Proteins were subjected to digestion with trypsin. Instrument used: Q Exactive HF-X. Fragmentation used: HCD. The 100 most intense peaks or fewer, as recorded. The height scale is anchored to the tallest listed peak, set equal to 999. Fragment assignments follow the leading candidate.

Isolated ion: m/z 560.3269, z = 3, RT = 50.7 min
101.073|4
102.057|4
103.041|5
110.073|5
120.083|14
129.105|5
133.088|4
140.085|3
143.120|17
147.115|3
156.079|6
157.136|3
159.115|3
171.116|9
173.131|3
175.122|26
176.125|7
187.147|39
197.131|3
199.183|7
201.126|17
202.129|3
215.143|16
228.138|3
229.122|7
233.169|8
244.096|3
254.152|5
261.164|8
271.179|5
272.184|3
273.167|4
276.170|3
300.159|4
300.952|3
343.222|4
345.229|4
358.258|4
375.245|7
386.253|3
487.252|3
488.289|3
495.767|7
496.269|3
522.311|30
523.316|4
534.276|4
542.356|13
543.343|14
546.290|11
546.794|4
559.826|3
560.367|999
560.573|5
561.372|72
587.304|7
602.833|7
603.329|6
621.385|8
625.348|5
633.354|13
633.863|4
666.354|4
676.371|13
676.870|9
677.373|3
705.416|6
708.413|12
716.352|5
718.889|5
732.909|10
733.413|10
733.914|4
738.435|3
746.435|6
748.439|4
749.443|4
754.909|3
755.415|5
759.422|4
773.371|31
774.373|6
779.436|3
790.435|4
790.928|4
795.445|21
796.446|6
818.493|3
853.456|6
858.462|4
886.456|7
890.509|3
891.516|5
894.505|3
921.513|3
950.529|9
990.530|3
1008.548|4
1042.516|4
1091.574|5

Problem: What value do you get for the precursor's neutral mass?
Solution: 1677.959 Da, which is the difference m/z − 1.00728 multiplied by 3.

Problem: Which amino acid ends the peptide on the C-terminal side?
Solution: Arginine (R).

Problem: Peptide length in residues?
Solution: It contains 14 residues.

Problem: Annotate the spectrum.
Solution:
175.122 → y1 +R
488.289 → y4 +EAL
625.348 → y5 +H
738.435 → y6 +L
853.456 → y7 +D
990.530 → y8 +H
495.767 → y8^2
1091.574 → y9 +T
546.290 → y9^2
602.833 → y10^2 +I
676.371 → y11^2 +F
732.909 → y12^2 +I
215.143 → b2 +TI
271.179 → y2-NH3
487.252 → y8-NH3^2
197.131 → b2-H2O
187.147 → a2
102.057 → Imm-E
110.073 → Imm-H
120.083 → Imm-F
176.125 → y1 iso1
496.269 → y8^2 iso1
546.794 → y9^2 iso1
603.329 → y10^2 iso1
676.870 → y11^2 iso1
677.373 → y11^2 iso2
733.413 → y12^2 iso1
733.914 → y12^2 iso2

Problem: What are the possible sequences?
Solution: TIIFITHDLHEALR [90%]
Likely also present: AVGFLVGQAMK [z=2] - y1 147.115, b2 171.116, b3 228.138, y5 534.276, y7 746.435, y9 950.529